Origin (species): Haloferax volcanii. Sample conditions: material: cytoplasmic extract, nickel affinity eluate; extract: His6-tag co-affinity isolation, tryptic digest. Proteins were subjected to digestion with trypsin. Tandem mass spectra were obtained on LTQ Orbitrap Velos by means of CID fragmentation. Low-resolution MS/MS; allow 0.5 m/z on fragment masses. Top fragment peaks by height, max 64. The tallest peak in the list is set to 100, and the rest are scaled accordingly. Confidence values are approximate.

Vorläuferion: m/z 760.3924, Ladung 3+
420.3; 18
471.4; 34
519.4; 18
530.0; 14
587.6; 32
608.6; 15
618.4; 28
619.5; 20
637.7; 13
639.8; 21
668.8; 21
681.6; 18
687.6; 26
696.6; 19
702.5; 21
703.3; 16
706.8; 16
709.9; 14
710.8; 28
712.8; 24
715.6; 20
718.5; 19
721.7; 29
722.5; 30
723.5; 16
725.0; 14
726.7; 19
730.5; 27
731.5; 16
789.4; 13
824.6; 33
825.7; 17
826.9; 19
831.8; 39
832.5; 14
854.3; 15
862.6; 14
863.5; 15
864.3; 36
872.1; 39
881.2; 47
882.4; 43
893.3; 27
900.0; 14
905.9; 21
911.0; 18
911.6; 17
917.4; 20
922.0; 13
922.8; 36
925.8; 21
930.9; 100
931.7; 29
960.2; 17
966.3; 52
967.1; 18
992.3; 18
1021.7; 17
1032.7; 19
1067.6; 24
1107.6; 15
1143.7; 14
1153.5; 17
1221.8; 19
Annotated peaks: 471.4 -> y4, 618.4 -> y5, 862.6 -> y7, 725.0 -> y12^2+, 824.6 -> y14^2+, 881.2 -> y15^2+, 930.9 -> y16^2+, 966.3 -> y17^2+, 420.3 -> b4, 519.4 -> b5, 530.0 -> b10^2+, 587.6 -> b11^2+, 831.8 -> b15^2+
Proposed sequence: YGQAVIAKKVDEDEDFPLNK [99%]
Modifications: none | Theoretical neutral mass: 2278.1481 Da | Precursor mass error: +3.2 ppm | Bond coverage: 10 of 19 | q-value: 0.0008 | Observed mass: 2278.155 Da | Residues the ladder does not order: Y1-Q3, A7-K8, K9-V10, E12-D13, E14-D15, P17-K20